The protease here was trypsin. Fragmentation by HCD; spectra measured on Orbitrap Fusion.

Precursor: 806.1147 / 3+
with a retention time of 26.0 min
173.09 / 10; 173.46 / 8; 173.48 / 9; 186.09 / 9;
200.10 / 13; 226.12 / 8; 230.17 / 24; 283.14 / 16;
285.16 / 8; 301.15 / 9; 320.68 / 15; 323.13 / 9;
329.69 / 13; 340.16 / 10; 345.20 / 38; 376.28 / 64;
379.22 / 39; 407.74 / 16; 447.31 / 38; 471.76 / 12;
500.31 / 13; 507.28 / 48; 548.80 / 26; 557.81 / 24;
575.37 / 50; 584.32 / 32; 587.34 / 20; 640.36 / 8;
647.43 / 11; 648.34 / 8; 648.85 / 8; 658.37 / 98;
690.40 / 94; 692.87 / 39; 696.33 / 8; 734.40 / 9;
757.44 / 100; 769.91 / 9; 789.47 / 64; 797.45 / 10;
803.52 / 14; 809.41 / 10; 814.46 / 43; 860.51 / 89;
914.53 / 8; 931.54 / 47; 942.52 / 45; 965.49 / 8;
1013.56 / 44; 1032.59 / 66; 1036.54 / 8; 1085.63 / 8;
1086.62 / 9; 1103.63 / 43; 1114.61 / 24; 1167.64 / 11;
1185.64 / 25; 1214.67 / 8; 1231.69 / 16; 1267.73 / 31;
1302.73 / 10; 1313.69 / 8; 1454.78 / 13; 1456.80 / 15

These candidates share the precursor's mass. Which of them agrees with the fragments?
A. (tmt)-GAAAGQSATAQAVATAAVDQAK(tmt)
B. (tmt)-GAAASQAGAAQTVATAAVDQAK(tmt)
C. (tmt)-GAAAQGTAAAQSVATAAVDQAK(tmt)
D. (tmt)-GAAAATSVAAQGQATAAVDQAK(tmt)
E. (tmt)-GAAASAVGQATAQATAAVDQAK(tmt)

Answer: E
Matched ions (b and y): 11 for A, 12 for B, 11 for C, 13 for D and 21 for E.

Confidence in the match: confident
Peak assignments:
757.44 b7+
658.37 b6+
690.40 y4+
860.51 y6+
1032.59 y8+
376.28 y1+
789.47 y5+
575.37 y3+
931.54 y7+
942.52 b9+
1013.56 b10+
814.46 b8+
1103.63 y9+
447.31 y2+
1185.64 b12+
230.17 tag ion
1114.61 b11+
587.34 b5+
283.14 internal QAT-H2O
1231.69 y10+
1456.80 y13-H2O+
500.31 b4+
200.10 internal QA
1167.64 b12-H2O+
173.09 internal AT
1302.73 y11+
301.15 internal QAT
186.09 internal GQ
914.53 a9+
1313.69 b13+
285.16 internal VGQ
640.36 b6-H2O+